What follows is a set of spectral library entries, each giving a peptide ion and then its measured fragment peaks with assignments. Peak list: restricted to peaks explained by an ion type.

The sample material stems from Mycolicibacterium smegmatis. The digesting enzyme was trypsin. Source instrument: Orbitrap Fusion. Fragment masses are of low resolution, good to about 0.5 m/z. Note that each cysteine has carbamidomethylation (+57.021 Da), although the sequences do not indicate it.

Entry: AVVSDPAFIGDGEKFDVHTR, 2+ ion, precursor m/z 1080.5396
<peaks>
143.1(19) a2
171.1(46) b2
175.2(31) y1
270.2(23) b3
413.2(28) y3
512.4(49) y4
513.3(12) y4 13C
627.4(11) y5
774.5(17) y6
787.4(18) b8
845.3(100) y15^2
902.5(17) y7
903.5(11) y7 13C
1088.6(24) y9
1089.6(19) y9 13C
1260.7(42) y11
1261.7(41) y11 13C
1373.8(16) y12
1374.7(14) y12 13C
</peaks>
P(correct): 0.99

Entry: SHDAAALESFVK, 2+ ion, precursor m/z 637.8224
<peaks>
129.1(23) y1-18
147.2(34) y1
197.1(22) a2
208.0(28) b2-17
225.1(100) b2
246.2(14) y2
340.1(42) b3
411.1(25) b4
480.3(26) y4
482.3(20) b5
553.3(29) b6
594.5(13) y11^2
793.4(20) y7
864.4(32) y8
882.5(15) b9
935.6(27) y9
1050.5(40) y10
</peaks>
P(correct): 0.99